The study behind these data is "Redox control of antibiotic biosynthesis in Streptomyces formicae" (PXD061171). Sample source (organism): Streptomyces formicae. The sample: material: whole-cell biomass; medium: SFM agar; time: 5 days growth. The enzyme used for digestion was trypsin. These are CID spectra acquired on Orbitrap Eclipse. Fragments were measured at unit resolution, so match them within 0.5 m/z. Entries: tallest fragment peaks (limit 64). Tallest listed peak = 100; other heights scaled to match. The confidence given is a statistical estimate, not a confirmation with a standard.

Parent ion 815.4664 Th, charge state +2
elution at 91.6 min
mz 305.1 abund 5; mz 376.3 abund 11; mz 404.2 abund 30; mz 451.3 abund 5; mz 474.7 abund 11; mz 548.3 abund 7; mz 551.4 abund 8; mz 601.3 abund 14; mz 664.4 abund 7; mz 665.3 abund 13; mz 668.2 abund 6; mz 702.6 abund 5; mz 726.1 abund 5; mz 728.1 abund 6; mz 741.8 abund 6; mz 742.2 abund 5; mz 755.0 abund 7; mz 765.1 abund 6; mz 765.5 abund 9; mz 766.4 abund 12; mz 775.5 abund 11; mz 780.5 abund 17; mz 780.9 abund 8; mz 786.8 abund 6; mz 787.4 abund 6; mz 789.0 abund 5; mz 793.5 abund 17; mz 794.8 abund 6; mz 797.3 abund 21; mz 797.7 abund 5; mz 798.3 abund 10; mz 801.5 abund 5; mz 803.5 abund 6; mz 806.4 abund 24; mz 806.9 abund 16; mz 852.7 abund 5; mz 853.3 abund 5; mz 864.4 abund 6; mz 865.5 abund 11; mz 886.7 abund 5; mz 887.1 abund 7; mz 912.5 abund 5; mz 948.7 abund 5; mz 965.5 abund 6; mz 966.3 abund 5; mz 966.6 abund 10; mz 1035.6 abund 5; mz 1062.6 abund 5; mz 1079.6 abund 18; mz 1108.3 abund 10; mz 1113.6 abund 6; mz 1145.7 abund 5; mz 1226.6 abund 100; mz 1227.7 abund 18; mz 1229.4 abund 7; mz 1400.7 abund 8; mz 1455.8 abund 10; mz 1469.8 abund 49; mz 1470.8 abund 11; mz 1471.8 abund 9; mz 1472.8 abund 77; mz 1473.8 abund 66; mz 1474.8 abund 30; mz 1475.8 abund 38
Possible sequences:
#1 (tmtpro)-VFNTVTFLSAAR, 99%
Chemical formula: C69[13C]7H121N17[15N]2O20
Calculated mass: 1628.9211 Da
Precursor error: -1.7 ppm
Protein match: Methyltransferase type 11 domain-containing protein (KY5_3433c, A0A291Q9R9)
Neutral mass: 1628.918 Da
Order not fixed by the main ion series: L8-A11
Fragment assignments: 376.3: a1, 404.2: y4 or b1, 551.4: b2, 664.4: y6, 665.3: b3, 765.5: y7, 766.4: b4, 806.4: prec-H2O²⁺, 864.4: y8, 865.5: b5, 965.5: y9, 966.6: b6, 1062.6: y10-NH3, 1079.6: y10, 1113.6: b7, 1226.6: y11, 1227.7: y11 M+1, 1455.8: b11